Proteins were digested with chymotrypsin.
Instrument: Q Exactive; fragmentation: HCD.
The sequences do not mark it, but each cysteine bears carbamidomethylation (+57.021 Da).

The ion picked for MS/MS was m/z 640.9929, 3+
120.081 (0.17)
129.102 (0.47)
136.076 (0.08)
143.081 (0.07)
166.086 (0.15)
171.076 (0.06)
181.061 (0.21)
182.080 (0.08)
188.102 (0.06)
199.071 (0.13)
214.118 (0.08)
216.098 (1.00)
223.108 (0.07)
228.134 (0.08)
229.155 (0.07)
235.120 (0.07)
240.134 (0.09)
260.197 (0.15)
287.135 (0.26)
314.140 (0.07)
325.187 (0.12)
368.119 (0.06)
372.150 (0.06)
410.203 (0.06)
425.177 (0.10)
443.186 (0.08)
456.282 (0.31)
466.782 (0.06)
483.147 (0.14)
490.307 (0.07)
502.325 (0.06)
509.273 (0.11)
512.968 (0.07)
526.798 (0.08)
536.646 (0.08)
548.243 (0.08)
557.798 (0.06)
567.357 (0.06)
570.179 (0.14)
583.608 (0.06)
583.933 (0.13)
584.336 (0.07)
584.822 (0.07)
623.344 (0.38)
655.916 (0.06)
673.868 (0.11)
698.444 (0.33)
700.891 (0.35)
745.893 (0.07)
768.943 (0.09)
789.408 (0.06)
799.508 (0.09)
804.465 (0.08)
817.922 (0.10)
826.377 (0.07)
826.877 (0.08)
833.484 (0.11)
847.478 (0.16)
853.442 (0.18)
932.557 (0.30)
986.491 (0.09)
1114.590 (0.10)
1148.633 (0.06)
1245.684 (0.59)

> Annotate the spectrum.
260.20 y2 +KL; 502.33 y4 +LE; 698.44 y6 +PV; 932.56 y8 +PH; 466.78 y8(2+); 1148.63 y10 +SE; 1245.68 y11 +P; 623.34 y11(2+); 673.87 y12(2+) +T; 745.89 y14(2+) +GS; 789.41 y15(2+) +S; 817.92 y16(2+) +G; 853.44 y17(2+) +A; 216.10 b2 +SQ; 287.14 b3 +A; 199.07 b2-NH3; 188.10 a2; 235.12 internal PH; 548.24 internal PSEPH

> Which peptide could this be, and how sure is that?
1) SQAGSGSTPSEPHPVLEKL [99%]

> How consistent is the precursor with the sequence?
Error in ppm: -1.0 (calculated m/z 640.9936).

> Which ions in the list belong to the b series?
b2 and b3.

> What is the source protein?
YTH domain-containing family protein 2 (YTHDF2, Q9Y5A9), residues 374 to 392.